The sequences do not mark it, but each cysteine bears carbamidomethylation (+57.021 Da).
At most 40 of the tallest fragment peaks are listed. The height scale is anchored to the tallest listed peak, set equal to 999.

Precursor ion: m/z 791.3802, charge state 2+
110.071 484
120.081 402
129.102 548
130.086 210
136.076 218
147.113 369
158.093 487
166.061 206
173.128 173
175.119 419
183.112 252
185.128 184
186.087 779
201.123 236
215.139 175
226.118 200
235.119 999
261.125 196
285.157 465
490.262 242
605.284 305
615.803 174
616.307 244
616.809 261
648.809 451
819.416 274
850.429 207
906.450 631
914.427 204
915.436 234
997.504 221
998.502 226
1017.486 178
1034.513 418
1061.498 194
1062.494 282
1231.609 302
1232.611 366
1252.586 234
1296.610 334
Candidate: VTESMQSTLDSEVR
Reliability: 50%
Next best: VTEAM[+15.9949]QSTLDSEVR [25%]; ITDSMQSTLDSEVR [15%]
Different peptides fit this precursor.
Precursor neutral mass: 1580.746 Da
Ions assigned, assuming the first: 158.093 y1-NH3; 173.128 a2; 175.119 y1; 183.112 b2-H2O; 201.123 b2; 490.262 y4; 605.284 y5; 819.416 y7; 906.450 y8; 1017.486 y9-NH3; 1034.513 y9; 1252.586 y11

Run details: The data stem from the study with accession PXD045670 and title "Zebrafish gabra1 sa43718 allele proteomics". Organism of origin: Danio rerio. Sample conditions: material: whole brain homogenate. enzyme=trypsin. Analysis was carried out on Q Exactive.